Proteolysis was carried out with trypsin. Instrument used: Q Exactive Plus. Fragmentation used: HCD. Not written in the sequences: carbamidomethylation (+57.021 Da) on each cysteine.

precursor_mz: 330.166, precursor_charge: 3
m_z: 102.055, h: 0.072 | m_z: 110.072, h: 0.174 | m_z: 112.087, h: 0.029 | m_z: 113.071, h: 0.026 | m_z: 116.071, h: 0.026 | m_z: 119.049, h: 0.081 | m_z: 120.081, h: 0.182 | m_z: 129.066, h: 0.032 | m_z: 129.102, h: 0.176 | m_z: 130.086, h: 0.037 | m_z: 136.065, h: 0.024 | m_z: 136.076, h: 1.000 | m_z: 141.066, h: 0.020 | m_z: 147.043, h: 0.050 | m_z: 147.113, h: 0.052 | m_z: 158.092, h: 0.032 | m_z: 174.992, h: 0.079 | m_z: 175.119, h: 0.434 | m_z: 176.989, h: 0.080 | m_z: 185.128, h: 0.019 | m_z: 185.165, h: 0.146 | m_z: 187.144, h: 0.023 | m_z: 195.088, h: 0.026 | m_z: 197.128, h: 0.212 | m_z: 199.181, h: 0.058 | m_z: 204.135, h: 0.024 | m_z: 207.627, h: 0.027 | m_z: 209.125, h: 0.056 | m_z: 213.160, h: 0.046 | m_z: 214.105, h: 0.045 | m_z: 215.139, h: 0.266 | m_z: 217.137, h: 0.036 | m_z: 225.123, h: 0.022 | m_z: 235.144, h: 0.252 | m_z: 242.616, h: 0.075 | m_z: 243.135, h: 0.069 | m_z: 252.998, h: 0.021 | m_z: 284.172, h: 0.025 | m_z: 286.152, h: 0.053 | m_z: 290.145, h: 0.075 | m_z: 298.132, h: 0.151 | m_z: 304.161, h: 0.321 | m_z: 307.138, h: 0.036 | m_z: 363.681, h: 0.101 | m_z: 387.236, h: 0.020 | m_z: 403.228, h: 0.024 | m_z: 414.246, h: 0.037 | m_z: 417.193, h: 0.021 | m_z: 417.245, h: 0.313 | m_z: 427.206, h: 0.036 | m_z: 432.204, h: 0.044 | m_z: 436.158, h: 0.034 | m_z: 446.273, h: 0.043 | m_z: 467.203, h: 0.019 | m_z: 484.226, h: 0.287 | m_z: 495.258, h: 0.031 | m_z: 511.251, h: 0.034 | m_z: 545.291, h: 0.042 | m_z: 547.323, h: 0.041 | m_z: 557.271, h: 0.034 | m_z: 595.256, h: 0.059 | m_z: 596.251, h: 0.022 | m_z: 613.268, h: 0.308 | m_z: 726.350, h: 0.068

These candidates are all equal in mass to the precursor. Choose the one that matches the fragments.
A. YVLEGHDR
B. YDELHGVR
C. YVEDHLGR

It's A: YVLEGHDR. A count of matched b and y ions gives 10 for A, 1 for B and 3 for C.

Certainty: near certain, 99%
Peak identities:
175.119,y(1)
290.145,y(2)
427.206,y(3)
214.105,y(3)++
484.226,y(4)
242.616,y(4)++
613.268,y(5)
307.138,y(5)++
726.350,y(6)
363.681,y(6)++
158.092,y(1)-NH3
467.203,y(4)-NH3
595.256,y(5)-H2O
298.132,y(5)-H2O++
235.144,a(2)
185.165,int. VL-CO
195.088,int. GH
213.160,int. VL
215.139,int. LE-CO
225.123,int. LE-H2O
243.135,int. LE
102.055,immonium E
110.072,immonium H
112.087,immonium R-NH3
136.076,immonium Y